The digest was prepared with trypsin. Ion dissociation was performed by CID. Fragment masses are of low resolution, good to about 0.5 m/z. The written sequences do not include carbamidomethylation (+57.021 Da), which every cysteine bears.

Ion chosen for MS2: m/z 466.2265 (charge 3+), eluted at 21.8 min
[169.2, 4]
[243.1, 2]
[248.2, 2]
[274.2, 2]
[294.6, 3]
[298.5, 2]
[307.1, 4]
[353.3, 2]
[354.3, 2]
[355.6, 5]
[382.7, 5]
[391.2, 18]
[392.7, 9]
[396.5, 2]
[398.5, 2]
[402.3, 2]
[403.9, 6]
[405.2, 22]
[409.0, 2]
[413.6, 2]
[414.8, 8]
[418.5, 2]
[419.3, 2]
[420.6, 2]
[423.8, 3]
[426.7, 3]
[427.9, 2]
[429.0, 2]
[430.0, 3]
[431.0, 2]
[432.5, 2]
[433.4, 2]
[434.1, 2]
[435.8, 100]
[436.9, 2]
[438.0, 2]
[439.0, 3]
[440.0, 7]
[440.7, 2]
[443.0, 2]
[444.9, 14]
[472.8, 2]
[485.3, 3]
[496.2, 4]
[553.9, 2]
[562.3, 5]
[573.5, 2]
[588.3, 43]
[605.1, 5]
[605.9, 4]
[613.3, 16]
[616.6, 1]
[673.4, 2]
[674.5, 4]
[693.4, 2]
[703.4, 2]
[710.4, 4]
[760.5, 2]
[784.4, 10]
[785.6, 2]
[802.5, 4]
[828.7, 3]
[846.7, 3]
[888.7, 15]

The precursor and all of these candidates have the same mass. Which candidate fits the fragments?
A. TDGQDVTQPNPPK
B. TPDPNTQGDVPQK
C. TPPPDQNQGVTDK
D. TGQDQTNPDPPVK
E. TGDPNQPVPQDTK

Option E, TGDPNQPVPQDTK. The number of matched b and y ions is 6 for A, 1 for B, 1 for C, 3 for D and 10 for E.

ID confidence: 0.99
Ion assignments: y(2) 248.2, b(3) 274.2, b(6)²⁺ 307.1, y(7)²⁺ 392.7, b(8)²⁺ 405.2, b(9)-H2O²⁺ 444.9, b(5) 485.3, y(10)²⁺ 562.3, y(5) 588.3, b(6) 613.3, b(7) 710.4, y(7) 784.4, y(7) iso1 785.6